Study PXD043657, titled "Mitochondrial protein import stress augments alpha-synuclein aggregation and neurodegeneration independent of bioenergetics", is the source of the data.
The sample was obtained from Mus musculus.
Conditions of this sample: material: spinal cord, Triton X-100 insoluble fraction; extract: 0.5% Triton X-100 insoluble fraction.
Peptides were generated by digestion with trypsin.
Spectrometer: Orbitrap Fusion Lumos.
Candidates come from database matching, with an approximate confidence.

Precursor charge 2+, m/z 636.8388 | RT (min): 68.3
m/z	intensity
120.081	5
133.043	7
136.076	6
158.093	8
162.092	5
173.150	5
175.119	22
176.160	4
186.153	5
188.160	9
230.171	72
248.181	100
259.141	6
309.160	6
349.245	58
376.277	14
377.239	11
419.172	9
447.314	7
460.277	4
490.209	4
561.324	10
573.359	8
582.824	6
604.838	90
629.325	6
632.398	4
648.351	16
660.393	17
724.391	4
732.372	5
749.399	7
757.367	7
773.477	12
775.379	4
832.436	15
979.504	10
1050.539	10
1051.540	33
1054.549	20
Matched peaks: 120.081 Imm-F, 133.043 Imm-C(cam), 158.093 y1-NH3, 175.119 y1, 230.171 cleaved tag, 259.141 y2-NH3, 349.245 a1, 377.239 b1, 419.172 y3-NH3, 460.277 b2-CH4SO, 561.324 b3-CH4SO, 604.838 precursor-CH4SO++, 648.351 y5, 660.393 b4-CH4SO, 724.391 b4, 732.372 y6-NH3, 749.399 y6, 773.477 b5-CH4SO, 832.436 y7-CH4SO, 979.504 b6-H2O
Ranked matches:
1. [TMT6plex]-FM[Oxidation]TVLC[Carbamidomethyl]TR - almost certain
Modified residues: a TMT 6/10/11-plex tag on the N-terminus, oxidation on M2 and carbamidomethylation on C6
Formula: C52[13C]4H94N13[15N]O15S2
Intensity explained: 60%
Backbone bonds with an ion: 5 of 7
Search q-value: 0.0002
Source protein: Annexin A6 (Anxa6, P14824)
Neutral mass: 1271.663 Da
Residues whose order the peaks leave open: L5-T7